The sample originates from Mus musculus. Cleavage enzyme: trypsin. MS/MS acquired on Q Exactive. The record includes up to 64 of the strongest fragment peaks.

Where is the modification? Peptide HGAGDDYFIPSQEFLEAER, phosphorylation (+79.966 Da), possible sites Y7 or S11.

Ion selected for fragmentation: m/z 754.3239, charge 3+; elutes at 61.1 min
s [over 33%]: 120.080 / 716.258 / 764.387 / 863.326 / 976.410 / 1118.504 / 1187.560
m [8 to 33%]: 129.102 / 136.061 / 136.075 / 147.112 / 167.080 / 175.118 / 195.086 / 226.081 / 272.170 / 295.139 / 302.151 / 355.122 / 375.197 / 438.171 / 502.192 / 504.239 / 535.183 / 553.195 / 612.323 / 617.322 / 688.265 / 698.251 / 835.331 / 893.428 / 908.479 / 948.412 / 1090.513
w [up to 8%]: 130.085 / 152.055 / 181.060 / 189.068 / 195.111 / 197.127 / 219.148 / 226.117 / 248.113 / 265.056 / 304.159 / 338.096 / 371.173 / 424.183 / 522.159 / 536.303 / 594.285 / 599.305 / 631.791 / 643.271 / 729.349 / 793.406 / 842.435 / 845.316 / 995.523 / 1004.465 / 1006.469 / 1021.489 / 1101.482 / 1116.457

Modification site S11, peptide HGAGDDYFIPS(+79.97)QEFLEAER. S11 fits b7 at 716.258, b8 at 863.326 and b9 at 976.410; the alternative, Y7, fails to.

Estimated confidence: 0.99
What each peak is:
ion	m/z
y1	175.118
y2	304.159
y3	375.197
y4	504.239
y5	617.322
y6	764.387
y7	893.428
y8	1021.489
y10(2+)	643.271
b2	195.086
b5	438.171
b6	553.195
b7	716.258
b8	863.326
b9	976.410
y5-H2O	599.305
y8-NH3	1004.465
y9-H3PO4	1090.513
y10-H3PO4	1187.560
y10-H3PO4(2+)	594.285
b3-H2O	248.113
b6-H2O	535.183
b7-H2O	698.251
b8-H2O	845.316
a7	688.265
a8	835.331
a9	948.412
int. PS(+79.97)	265.056
int. PS(+79.97)QE	522.159
Imm-F	120.080
Imm-Y	136.075